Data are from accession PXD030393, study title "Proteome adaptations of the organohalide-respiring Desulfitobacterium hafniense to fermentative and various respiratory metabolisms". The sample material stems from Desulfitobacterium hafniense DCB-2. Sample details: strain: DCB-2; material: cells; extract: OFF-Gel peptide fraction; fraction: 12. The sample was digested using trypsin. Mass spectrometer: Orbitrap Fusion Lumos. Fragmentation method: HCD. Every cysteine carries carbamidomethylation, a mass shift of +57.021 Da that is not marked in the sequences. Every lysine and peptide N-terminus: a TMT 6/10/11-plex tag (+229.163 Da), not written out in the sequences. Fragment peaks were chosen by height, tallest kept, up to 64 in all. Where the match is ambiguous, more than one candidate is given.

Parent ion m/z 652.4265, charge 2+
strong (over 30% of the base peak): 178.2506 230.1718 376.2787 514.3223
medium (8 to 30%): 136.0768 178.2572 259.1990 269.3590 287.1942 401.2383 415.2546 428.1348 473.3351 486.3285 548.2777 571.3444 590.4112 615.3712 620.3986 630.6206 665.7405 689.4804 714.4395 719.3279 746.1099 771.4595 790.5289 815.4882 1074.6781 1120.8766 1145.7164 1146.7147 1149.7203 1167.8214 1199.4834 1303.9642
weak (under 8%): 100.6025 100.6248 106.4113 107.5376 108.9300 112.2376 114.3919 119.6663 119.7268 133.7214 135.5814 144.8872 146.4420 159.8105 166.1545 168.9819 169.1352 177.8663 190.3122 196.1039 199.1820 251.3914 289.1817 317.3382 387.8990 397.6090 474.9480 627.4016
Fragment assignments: 230.1718 tag ion | 376.2787 y1 | 514.3223 b3 | 615.3712 b4 | 401.2383 b2 | 714.4395 b5 | 815.4882 b6 | 590.4112 y3 | 486.3285 a3 | 790.5289 y5 | 689.4804 y4 | 287.1942 b1 | 415.2546 LTVT internal | 259.1990 a1
Matches: {"GNLTVTIK": 0.99}
Mods: only the fixed ones
Explained intensity: 39%
Cleavages seen: 7 of 7
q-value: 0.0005
Protein: Putative cell wall binding repeat 2-containing protein (Dhaf_4483, B8FWI6)
Observed mass: 1302.838 Da
Order not shown by the fragments: none